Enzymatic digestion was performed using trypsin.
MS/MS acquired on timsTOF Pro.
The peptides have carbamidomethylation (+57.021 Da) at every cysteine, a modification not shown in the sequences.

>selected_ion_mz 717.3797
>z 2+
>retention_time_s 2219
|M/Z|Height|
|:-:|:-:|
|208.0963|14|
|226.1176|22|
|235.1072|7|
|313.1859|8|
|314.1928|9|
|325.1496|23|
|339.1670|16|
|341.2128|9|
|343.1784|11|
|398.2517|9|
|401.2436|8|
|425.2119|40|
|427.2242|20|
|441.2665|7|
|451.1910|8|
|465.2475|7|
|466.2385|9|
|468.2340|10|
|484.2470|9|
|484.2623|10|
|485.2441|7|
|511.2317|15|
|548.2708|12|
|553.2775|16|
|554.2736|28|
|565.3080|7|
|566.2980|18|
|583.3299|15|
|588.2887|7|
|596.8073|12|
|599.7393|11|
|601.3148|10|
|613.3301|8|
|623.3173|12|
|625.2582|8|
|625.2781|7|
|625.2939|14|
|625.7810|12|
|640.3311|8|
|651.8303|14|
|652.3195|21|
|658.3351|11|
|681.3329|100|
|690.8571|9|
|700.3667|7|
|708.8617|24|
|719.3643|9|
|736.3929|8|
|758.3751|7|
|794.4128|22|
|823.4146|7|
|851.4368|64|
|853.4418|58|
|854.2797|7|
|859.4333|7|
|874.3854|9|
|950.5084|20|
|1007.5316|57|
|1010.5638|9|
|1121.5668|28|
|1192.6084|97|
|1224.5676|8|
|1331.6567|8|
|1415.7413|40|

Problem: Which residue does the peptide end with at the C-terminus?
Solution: Arginine, R.

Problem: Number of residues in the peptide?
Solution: Residues: 13.

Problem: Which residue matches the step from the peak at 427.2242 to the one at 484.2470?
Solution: The observed gap, 57.0228, agrees with the residue mass of glycine (G), 57.0215.

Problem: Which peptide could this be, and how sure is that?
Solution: LQANGVGLQQYSR (prob. 99%)

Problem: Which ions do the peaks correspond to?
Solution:
313.19: b3
425.21: y3
427.22: b4
466.24: b5-18
484.25: b5
553.28: y4
565.31: b6-18
566.30: b6-17
583.33: b6
588.29: y11-17^2
596.81: y11^2
623.32: b7-17
640.33: b7
651.83: y12-18^2
652.32: y12-17^2
681.33: y5
708.86: precursor-17^2
736.39: b8-17
794.41: y6
851.44: y7
950.51: y8
1007.53: y9
1121.57: y10
1192.61: y11

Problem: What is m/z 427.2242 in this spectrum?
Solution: Peak at m/z 427.2242, assigned b4: the first 4 residues (LQAN), charge 1+.

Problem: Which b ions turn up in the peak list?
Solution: b3, b4, b5, b6 and b7.

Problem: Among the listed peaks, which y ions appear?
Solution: y3, y4, y5, y6, y7, y8, y9, y10 and y11.

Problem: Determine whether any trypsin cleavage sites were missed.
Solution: None.